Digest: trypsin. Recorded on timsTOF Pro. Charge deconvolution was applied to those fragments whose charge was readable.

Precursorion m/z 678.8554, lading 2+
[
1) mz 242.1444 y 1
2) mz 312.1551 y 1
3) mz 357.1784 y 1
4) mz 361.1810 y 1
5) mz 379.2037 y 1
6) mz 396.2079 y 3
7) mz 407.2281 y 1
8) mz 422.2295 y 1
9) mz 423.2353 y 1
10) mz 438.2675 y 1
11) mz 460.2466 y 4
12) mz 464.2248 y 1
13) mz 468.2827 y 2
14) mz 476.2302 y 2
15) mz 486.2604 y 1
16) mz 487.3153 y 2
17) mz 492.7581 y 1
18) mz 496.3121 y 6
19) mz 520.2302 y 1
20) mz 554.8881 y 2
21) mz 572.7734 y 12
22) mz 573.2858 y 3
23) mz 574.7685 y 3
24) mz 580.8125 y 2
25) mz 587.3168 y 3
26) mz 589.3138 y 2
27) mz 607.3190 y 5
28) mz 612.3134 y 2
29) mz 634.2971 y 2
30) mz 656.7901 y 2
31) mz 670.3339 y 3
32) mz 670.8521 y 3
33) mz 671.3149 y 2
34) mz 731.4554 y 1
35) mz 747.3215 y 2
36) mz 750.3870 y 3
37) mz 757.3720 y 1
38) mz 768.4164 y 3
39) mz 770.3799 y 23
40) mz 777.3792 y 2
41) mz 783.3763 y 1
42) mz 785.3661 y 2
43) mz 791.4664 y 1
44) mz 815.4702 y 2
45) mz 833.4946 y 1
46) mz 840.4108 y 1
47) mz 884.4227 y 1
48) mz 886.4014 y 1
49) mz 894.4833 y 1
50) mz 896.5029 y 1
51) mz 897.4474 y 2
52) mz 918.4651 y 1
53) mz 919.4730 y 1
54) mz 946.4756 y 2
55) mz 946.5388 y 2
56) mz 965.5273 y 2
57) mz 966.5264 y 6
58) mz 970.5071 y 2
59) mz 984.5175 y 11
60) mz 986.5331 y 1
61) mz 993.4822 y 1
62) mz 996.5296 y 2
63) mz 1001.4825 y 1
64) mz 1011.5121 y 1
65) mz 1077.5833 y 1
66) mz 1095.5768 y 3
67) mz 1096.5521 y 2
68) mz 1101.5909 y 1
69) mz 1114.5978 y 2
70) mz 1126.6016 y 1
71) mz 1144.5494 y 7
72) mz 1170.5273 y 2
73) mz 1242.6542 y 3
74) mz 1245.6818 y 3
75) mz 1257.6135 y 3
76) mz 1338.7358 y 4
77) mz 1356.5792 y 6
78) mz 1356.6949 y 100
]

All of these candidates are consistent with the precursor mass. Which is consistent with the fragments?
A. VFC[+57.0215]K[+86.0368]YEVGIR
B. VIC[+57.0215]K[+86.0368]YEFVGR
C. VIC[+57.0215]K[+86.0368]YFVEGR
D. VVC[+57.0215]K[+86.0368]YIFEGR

Option C, VIC[+57.0215]K[+86.0368]YFVEGR.

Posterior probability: 0.90
Marked peaks: 361.1810 y3 +EGR | 460.2466 y4 +V | 607.3190 y5 +F | 770.3799 y6 +Y | 984.5175 y7 +K[+86.0368] | 492.7581 y7 2+ | 1144.5494 y8 +C[+57.0215] | 572.7734 y8 2+ | 1257.6135 y9 +I | 587.3168 b4 | 750.3870 b5 +Y | 897.4474 b6 +F | 996.5296 b7 +V | 589.3138 y5-H2O | 670.3339 precursor-NH3 2+ | 1356.6949 precursor